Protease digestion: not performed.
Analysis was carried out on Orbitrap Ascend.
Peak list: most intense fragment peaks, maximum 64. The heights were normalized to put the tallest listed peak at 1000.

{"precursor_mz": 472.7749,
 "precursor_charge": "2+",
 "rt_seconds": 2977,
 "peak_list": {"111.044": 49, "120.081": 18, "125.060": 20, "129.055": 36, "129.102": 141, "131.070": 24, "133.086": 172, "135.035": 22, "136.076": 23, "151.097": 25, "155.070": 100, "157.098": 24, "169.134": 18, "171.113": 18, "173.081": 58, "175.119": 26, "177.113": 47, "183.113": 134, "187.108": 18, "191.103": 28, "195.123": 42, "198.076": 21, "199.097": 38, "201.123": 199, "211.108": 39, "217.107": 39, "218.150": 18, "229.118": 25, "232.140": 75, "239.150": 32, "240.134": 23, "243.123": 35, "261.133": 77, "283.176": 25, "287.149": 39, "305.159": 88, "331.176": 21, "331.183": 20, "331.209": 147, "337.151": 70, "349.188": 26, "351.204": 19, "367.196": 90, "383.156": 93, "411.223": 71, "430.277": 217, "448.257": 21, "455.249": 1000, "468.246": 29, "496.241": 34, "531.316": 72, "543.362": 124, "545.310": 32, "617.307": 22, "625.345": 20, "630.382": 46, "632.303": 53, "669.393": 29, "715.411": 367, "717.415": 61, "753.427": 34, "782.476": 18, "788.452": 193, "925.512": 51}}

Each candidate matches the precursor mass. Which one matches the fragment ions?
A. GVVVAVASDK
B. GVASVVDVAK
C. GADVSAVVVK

B fits best.

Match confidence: 99%
Assignments: 201.123 = y2-NH3, 788.452 = y8, 129.102 = a2, 531.316 = y5, 717.415 = y7, 630.382 = y6, 157.098 = b2, 218.150 = y2
Another precursor seems to contribute: EVGDIVVGR (2+, m/z 472.26): 175.119 = y1, 229.118 = b2, 232.140 = y2, 331.209 = y3, 430.277 = y4, 543.362 = y5, 715.411 = y7